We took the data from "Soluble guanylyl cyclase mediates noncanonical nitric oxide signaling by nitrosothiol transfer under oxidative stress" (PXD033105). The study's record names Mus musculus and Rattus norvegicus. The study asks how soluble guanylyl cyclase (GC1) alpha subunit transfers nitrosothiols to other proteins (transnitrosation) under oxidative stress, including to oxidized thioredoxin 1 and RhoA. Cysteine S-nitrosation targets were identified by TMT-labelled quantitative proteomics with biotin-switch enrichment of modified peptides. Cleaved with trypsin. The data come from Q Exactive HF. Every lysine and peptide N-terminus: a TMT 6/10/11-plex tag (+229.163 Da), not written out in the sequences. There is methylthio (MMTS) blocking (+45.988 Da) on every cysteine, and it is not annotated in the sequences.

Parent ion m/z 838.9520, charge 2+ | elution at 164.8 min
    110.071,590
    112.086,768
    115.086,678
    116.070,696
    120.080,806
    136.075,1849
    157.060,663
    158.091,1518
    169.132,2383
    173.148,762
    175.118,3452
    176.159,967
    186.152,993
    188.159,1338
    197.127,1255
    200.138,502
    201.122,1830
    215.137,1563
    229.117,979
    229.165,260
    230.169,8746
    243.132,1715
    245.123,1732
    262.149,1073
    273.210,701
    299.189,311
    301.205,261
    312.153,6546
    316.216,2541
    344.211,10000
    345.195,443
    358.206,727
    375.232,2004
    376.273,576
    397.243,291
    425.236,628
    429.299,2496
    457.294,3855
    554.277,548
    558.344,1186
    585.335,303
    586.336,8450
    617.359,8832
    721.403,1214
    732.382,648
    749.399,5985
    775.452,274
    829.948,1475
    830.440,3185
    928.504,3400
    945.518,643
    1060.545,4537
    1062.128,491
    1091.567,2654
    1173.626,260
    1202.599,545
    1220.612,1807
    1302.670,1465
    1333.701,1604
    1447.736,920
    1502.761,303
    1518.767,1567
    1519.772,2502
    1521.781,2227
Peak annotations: 175.12: y_1+, 262.15: y_2+, 375.23: y_3+, 617.36: y_5+, 732.38: y_6+, 928.50: y_8+, 1091.57: y_9+, 1220.61: y_10+, 1333.70: y_11+, 344.21: b_1+, 457.29: b_2+, 586.34: b_3+, 749.40: b_4+, 945.52: b_6+, 1060.55: b_7+, 1173.63: b_8+, 1302.67: b_9+, 158.09: y_1-NH3+, 245.12: y_2-NH3+, 358.21: y_3-NH3+, 1202.60: y_10-H2O+, 316.22: a_1+, 429.30: a_2+, 558.34: a_3+, 721.40: a_4+, 829.95: precursor-H2O++, 830.44: precursor-NH3++, 169.13: internal PV-CO, 197.13: internal PV, 201.12: internal IS, 215.14: internal IE-CO, 229.12: internal DL, 243.13: internal IE, 312.15: internal PVD, 425.24: internal PVDL, 554.28: internal PVDLE, 112.09: imm R-NH3, 136.08: imm Y, 230.17: intact tag
Candidate: NIEYPVDLEISR
ID confidence: 0.99
Modified residues: only the fixed ones | Formula: C72[13C]4H122N17[15N]O24 | Theoretical neutral mass: 1675.8984 Da | Error: -5.3 ppm | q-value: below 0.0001 | Order taken from the database: P5-V6